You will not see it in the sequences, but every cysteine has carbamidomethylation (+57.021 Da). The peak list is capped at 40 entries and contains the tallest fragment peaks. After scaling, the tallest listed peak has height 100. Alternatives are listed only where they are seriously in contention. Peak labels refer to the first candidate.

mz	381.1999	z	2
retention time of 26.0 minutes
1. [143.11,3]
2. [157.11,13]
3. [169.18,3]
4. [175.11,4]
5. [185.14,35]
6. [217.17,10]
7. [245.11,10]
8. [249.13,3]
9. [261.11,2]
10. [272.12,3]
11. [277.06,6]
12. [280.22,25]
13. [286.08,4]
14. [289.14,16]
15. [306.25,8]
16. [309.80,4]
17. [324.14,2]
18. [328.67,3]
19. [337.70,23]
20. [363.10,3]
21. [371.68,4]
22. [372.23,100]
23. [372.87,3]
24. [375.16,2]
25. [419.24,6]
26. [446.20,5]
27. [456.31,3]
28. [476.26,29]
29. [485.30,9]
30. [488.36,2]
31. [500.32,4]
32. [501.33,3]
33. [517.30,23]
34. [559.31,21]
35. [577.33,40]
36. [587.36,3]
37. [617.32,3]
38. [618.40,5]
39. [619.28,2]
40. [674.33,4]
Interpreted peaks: 372.23 (precursor-H2O(2+)), 577.33 (y5), 185.14 (b2), 476.26 (y4), 280.22 (y5-H2O(2+)), 337.70 (y6(2+)), 559.31 (y5-H2O or a6), 289.14 (y2-NH3 or y5(2+)), 157.11 (a2 or y1-H2O), 306.25 (y2), 419.24 (y3), 175.11 (y1), 286.08 (b3), 674.33 (y6), 587.36 (b6), 456.31 (b5)
Best match: SPTGIMR [confident]
Modifications: none
Monoisotopic mass: 760.3902 Da
Protein match: Calmodulin (AB1Y20_001329, A0AB34KD48)
Species: Prymnesium parvum
Stretches of unproven order: none

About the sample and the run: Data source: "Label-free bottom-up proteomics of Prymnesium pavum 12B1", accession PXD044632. Sample from Prymnesium parvum. Sample details: strain: 12B1; material: lyophilized cell pellet; extract: tryptic peptides (urea/SDS lysate). Proteins were subjected to digestion with trypsin. MS/MS on Orbitrap Fusion, fragmentation by CID. Expect fragment mass errors of up to 0.5 m/z.